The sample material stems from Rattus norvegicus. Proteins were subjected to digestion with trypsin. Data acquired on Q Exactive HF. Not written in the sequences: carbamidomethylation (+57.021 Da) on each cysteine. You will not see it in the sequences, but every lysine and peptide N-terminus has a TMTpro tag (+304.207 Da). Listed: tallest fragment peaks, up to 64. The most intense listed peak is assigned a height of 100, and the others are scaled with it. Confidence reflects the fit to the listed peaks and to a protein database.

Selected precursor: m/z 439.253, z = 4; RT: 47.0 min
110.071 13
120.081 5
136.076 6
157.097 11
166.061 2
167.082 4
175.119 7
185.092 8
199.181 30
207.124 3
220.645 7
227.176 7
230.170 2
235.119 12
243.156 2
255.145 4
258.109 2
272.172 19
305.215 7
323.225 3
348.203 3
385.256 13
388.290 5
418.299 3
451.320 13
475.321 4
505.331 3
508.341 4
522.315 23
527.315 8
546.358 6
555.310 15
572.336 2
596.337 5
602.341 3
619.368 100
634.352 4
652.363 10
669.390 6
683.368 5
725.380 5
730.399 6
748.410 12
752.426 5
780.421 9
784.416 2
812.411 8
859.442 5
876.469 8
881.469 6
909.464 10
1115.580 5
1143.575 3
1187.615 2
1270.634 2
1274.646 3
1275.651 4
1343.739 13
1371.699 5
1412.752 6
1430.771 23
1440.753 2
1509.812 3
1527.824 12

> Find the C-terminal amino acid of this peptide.
Arginine (R)

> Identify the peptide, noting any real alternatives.
ILPSYQEPHLPR (99%)

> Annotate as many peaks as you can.
imm(H) 110.071, imm(Y) 136.076, int. PS-CO 157.097, int. PS-H2O 167.082, y1 175.119, int. PS 185.092, int. PH-CO 207.124, int. PH 235.119, y2-NH3 255.145, int. QE 258.109, y2 272.172, cleaved tag 305.215, int. PHL 348.203, y3 385.256, b1 418.299, y4 522.315, y5-NH3 602.341, y5 619.368, y6-H2O 730.399, y6 748.410, y7-NH3 859.442, y7 876.469

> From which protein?
MAGUK p55 subfamily member 2 (Mpp2, D3ZAA9), residues 215 to 226 (other genes whose proteins hold it: 1).

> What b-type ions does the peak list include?
b1.

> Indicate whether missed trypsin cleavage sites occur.
The peptide contains none.